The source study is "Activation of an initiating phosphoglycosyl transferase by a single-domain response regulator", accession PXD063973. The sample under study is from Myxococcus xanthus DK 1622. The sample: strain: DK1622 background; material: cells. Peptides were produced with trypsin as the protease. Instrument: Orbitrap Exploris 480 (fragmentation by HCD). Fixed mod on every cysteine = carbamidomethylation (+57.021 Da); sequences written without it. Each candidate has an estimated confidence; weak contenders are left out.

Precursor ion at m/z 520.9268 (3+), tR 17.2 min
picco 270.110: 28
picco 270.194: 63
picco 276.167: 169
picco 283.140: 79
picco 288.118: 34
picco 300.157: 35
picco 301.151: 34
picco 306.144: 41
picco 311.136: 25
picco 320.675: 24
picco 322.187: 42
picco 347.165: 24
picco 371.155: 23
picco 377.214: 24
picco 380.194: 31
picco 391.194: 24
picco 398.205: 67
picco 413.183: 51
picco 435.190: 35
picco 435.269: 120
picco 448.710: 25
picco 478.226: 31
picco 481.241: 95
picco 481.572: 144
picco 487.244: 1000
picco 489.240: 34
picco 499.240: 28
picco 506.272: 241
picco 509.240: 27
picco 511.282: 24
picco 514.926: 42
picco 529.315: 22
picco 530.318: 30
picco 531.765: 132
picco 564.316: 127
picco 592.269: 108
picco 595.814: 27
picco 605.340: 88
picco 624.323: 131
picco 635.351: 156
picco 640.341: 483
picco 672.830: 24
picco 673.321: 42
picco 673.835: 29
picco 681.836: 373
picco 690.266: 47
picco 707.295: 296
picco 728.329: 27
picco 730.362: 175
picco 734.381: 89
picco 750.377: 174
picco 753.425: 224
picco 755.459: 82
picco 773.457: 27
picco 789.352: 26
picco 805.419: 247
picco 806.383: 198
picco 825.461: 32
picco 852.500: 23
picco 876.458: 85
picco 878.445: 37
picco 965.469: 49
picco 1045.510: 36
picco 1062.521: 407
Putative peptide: TPDGKPSQDAELFR (very high)
PTMs: none
Calculated monoisotopic mass: 1559.7580 Da
Precursor mass error: +0.4 ppm
Share of listed intensity explained: 49%
Protein: 3-keto-5-aminohexanoate cleavage protein (MXAN_4384, Q1D466)
Position in protein: 52-65
Observed mass: 1559.759 Da
Fragment assignments: {"internal PDG": 270.110, "internal DGK": 301.151, "y2": 322.187, "b4": 371.155, "internal PDGK": 398.205, "y3": 435.269, "b5-18": 481.241, "y13^3": 487.244, "prec-18^3": 514.926, "y9^2": 531.765, "y4": 564.316, "y10^2": 595.814, "y11^2": 624.323, "y5": 635.351, "y12-18^2": 672.830, "y12-17^2": 673.321, "y12^2": 681.836, "y13^2": 730.362, "y6": 750.377, "y7": 878.445, "y8": 965.469, "y9": 1062.521}